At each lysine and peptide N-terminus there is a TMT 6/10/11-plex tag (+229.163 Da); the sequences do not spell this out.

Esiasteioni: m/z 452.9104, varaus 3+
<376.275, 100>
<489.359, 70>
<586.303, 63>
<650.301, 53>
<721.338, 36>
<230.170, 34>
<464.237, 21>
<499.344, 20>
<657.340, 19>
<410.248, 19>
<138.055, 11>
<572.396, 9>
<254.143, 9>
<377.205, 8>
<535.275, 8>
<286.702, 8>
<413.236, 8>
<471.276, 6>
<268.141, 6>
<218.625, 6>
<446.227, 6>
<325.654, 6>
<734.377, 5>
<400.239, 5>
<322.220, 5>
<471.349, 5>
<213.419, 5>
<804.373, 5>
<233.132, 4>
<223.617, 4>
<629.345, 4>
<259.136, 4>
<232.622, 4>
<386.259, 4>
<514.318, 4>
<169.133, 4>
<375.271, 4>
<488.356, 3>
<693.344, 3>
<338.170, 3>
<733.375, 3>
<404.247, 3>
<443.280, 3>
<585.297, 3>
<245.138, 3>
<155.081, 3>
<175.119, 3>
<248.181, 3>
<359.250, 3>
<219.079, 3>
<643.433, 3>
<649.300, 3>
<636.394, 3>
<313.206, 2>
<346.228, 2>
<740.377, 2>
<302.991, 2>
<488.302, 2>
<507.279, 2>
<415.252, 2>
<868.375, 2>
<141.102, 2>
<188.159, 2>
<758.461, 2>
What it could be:
- M(ox)SADAM(ox)LK (prob. 99%)
Modified residues: oxidation on M1 and oxidation on M6
Molecular formula: C51[13C]8H103N11[15N]2O18S2
Theoretical neutral mass: 1355.7195 Da
Share of listed intensity explained: 71%
Bond coverage: 7 of 7
Precursor neutral mass: 1355.709 Da
Explained peaks: 219.079 (AM(ox) internal) | 230.170 (tag ion) | 359.250 (y1-17) | 376.275 (y1) | 377.205 (b1) | 400.239 (b2-64) | 446.227 (b2-18) | 464.237 (b2) | 471.276 (b3-64) | 471.349 (y2-18) | 489.359 (y2) | 507.279 (a3) | 535.275 (b3) | 572.396 (y3-64) | 586.303 (b4-64) | 636.394 (y3) | 643.433 (y4-64) | 650.301 (b4) | 657.340 (b5-64) | 693.344 (a5) | 721.338 (b5) | 758.461 (y5-64) | 804.373 (b6-64) | 868.375 (b6)

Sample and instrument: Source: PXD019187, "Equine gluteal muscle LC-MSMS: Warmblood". Taxonomy: Equus caballus. Experimental condition: strain: Warmblood; material: gluteus medius muscle; mixed groups: myofibrillar myopathy and control horses in one TMT10 set; extract: RIPA buffer protein extract, tryptic peptides. Digestion was done with trypsin. Measurements were performed with Q Exactive HF as the instrument.